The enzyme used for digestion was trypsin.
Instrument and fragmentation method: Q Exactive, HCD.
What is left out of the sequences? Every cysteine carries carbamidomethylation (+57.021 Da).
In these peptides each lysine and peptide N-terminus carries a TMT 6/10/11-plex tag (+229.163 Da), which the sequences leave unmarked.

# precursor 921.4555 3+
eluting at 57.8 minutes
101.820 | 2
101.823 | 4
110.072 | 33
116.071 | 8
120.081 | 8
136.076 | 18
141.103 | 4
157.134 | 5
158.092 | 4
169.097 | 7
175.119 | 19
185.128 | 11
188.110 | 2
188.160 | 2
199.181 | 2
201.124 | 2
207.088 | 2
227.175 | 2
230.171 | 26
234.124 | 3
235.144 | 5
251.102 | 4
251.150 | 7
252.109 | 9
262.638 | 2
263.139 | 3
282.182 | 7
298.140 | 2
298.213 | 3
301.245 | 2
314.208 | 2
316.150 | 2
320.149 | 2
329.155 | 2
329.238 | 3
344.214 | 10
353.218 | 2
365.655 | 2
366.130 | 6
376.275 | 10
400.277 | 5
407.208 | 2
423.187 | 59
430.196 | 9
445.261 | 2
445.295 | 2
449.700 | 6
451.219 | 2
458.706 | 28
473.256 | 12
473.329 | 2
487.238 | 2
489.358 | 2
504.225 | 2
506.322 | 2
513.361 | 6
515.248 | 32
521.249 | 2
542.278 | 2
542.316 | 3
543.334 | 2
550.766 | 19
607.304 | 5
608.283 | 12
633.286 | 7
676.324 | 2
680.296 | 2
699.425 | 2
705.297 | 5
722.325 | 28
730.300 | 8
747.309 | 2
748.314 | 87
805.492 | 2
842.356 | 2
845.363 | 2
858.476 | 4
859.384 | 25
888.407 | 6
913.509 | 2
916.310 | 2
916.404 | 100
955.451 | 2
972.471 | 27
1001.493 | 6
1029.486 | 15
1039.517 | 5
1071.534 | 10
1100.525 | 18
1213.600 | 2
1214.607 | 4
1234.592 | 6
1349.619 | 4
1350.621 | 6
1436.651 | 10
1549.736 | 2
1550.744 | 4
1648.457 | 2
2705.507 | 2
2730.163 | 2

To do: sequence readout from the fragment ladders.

The precursor ion (m/z 921.4555, charge 3+) has a neutral mass of 2761.345 Da.

Beginning at water plus a proton (19.018), read the y ions from the C-terminus:
y1 175.119: +156.101 = R
y3 407.208: +232.089 = a gap (could be M + T, in either order)
y4 521.249: +114.041 = N
y5 608.283: +87.034 = S
y6 722.325: +114.042 = N
y7 859.384: +137.059 = H
y8 972.471: +113.087 = L/I
y9 1071.534: +99.063 = V
y10 1234.592: +163.058 = Y
y11 1349.619: +115.027 = D
y12 1436.651: +87.032 = S
y13 1549.736: +113.085 = L/I
Remaining mass between the last y ion and MH+: 1212.62 = residues not identified by this step

b ions in order from the N-terminus, measured from a proton (1.007):
b1 344.214: +343.207 = N with the terminal +229.16
b2 473.256: +129.042 = E
b3 633.286: +160.030 = C(+57.02)
b4 748.314: +115.028 = D
b5 845.363: +97.049 = P
b6 916.404: +71.041 = A
b7 1029.486: +113.082 = L/I
b8 1100.525: +71.039 = A
b9 1213.600: +113.075 = L/I

These steps get as far as NECDPALALLSDYVLHNSN[232.089]R, leaving the gaps open. I and L are not distinguished.

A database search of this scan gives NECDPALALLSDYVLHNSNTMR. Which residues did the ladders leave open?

TM accounts for the 232.089 gap (calc. 232.088).
Total: 2761.337 Da calculated, 2761.345 Da from the precursor.

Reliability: near certain, 99%
Ion assignments:
916.404 → b6
748.314 → b4
110.072 → H immonium
722.325 → y6
972.471 → y8
230.171 → intact tag
859.384 → y7
175.119 → y1
136.076 → Y immonium
1100.525 → b8
1029.486 → b7
473.256 → b2
608.283 → y5
185.128 → int(AL)
1436.651 → y12
1071.534 → y9
344.214 → b1
430.196 → y7(2+)
252.109 → int(HN)
730.300 → b4-H2O
251.150 → int(LH)
169.097 → int(PA)
282.182 → int(PAL)
633.286 → b3
1001.493 → a7
1234.592 → y10
1350.621 → y11 iso1
366.130 → int(SDY)
888.407 → a6
705.297 → y6-NH3
157.134 → int(AL-CO)
235.144 → int(YV-CO)
141.103 → int(PA-CO)
158.092 → y1-NH3
1349.619 → y11
298.213 → int(LAL)
263.139 → int(YV)
199.181 → int(LL-CO)
842.356 → y7-NH3
445.261 → a2
353.218 → int(PALA)
227.175 → int(LL)
1213.600 → b9
298.140 → int(LSD-H2O)
314.208 → int(LLS)
316.150 → int(LSD)
521.249 → y4
504.225 → y4-NH3
1549.736 → y13
845.363 → b5
201.124 → int(LS)
407.208 → y3